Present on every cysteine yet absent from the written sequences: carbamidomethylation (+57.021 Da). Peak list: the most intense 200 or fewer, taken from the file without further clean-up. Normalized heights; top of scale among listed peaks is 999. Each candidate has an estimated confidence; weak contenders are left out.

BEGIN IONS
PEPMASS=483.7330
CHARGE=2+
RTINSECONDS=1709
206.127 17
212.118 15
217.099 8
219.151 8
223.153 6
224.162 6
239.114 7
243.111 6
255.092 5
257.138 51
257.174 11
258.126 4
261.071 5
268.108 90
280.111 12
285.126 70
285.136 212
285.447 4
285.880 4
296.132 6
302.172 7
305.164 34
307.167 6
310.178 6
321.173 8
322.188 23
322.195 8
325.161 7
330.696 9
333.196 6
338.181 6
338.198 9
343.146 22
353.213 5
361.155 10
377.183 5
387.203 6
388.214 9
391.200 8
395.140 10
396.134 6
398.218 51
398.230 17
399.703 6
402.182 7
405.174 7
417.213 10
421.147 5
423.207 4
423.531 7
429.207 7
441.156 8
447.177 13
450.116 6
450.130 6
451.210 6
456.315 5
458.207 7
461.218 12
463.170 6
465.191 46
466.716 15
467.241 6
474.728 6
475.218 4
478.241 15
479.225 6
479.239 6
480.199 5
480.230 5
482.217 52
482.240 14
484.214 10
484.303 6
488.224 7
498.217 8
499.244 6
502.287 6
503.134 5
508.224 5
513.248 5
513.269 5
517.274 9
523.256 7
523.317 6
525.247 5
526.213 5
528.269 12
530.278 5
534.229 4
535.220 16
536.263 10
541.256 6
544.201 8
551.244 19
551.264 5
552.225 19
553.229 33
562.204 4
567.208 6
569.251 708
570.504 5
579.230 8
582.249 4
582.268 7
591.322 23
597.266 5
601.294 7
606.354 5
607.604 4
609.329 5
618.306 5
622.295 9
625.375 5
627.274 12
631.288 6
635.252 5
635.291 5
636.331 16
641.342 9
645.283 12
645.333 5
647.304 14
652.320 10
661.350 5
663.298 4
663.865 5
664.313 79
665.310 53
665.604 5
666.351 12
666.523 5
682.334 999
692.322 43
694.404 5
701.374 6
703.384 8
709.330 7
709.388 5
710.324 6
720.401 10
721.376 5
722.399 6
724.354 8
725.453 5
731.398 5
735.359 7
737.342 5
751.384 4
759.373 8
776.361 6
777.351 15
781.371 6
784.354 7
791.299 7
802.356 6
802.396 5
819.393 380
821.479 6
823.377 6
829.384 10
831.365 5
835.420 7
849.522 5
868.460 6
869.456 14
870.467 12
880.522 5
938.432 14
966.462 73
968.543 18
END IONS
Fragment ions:
682.334 → y5
569.251 → y4
819.393 → y6
285.136 → b2
966.462 → precursor
285.126 → y4^2
398.218 → b3
257.138 → a2
465.191 → y3-17
305.164 → y2-17
322.188 → y2
343.146 → int(ISC-18)
552.225 → y4-17
551.244 → y4-18
645.283 → b5
627.274 → b5-18
361.155 → int(ISC)
395.140 → int(SCF)
338.181 → int(HIS)
474.728 → precursor-18^2
467.241 → b4-18
508.224 → int(ISCF)
475.218 → precursor-17^2
Rank 1: FHISCFR (good)
Mods: only the fixed ones | Calculated mass: 965.4542 Da | Precursor error: -2.8 ppm | Share of listed intensity explained: 66% | Bond coverage: 4 of 6 | Source protein: LIM domain and actin-binding protein 1 (Lima1, Q9ERG0) | Observed mass: 965.451 Da

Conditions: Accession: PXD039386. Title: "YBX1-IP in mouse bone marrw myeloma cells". Organism: Mus musculus. Cell lysis, YBX1 immunoprecipitation, SDS-PAGE, in-gel reduction (DTT), alkylation (iodoacetamide) and trypsin digestion, peptide extraction with acetonitrile/formic acid; LC-MS/MS on Q Exactive HF. The sample: material: bone marrow myeloma cells; treatment: immunoprecipitation with anti-YBX1 antibody; extract: YBX1 immunoprecipitate, in-gel trypsin digest. Proteolytic enzyme: trypsin. The instrument was Q Exactive HF, and the fragmentation method was CID.